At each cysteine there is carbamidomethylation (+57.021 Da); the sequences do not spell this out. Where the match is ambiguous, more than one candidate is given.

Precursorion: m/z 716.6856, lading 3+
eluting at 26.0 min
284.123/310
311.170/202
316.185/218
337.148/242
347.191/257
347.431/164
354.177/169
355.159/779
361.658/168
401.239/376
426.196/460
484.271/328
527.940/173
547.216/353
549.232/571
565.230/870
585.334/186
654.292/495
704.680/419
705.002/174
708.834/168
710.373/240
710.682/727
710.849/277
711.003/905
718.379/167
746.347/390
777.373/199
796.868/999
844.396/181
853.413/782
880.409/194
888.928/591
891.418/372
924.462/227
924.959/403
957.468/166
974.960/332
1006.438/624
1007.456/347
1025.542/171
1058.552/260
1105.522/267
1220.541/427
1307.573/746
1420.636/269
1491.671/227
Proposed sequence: QATAALTALSDVDNDEETRK, probability 99%
Chemical formula: C87H146N26O37
Precursor mass error: +0.3 ppm
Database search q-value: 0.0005
Protein: Mechanosensitive channel MscK (mscK, P77338)
Protein's organism: Escherichia coli
Residues whose order the peaks leave open: Q1-A2, D15-K20
Labelled peaks:
  284.123 b3-NH3+
  354.177 b4-H2O+
  355.159 b4-NH3+
  426.196 b5-NH3+
  654.292 y11++
  710.373 b8-H2O+
  710.682 prec-H2O+++
  711.003 prec-NH3+++
  746.347 y13++
  777.373 y6+
  796.868 y14++
  844.396 y15-H2O++
  853.413 y15++
  880.409 y16-NH3++
  888.928 y16++
  891.418 y7+
  924.462 y17++
  924.959 y17++ iso1
  974.960 y18++
  1006.438 y8+
  1025.542 b11-H2O+
  1105.522 y9+
  1220.541 y10+
  1307.573 y11+
  1420.636 y12+
  1491.671 y13+

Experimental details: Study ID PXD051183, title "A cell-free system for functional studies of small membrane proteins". Origin (species): Escherichia coli. Protein digestion was performed with trypsin. Run on Orbitrap Exploris 480.